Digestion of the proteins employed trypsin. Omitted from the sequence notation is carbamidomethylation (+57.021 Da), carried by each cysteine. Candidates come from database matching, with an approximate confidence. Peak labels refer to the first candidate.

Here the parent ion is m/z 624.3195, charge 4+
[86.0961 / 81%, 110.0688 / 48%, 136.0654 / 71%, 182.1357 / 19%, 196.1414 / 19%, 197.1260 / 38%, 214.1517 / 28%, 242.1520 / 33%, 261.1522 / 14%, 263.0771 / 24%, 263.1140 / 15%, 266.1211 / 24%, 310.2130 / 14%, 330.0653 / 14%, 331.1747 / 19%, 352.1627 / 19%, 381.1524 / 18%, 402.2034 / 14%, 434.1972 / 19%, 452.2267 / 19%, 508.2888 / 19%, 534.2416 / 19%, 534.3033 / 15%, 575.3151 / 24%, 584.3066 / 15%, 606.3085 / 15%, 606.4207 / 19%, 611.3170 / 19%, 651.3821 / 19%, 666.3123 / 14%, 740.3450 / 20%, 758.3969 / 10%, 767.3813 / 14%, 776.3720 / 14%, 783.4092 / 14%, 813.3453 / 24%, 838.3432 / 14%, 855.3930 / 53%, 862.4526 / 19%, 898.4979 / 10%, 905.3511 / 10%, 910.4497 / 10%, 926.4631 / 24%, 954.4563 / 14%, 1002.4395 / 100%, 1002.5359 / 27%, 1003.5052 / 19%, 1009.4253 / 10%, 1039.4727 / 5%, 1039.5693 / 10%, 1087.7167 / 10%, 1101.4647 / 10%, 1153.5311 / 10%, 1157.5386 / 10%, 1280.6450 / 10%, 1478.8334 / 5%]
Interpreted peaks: 263.0771 [y2], 905.3511 [y7], 1002.4395 [y8], 1101.4647 [y9], 242.1520 [b2], 584.3066 [b10++], 1280.6450 [b11], 954.4563 [y16-NH3++], 452.2267 [b4-NH3], 651.3821 [b6-H2O], 1002.5359 [b9-H2O], 1003.5052 [b9-NH3], 214.1517 [a2], 740.3450 [internal PLRDEE], 86.0961 [L/I immonium], 110.0688 [H immonium]
Shortlist:
#1 QLINTVHVDM(+15.99)LIVPLRDEEDE: 0.90
Calculated mass: 2493.2421 Da; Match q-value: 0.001; Residues the ladder does not order: Q1-L2, I3-M10, L15-E19, D20-E21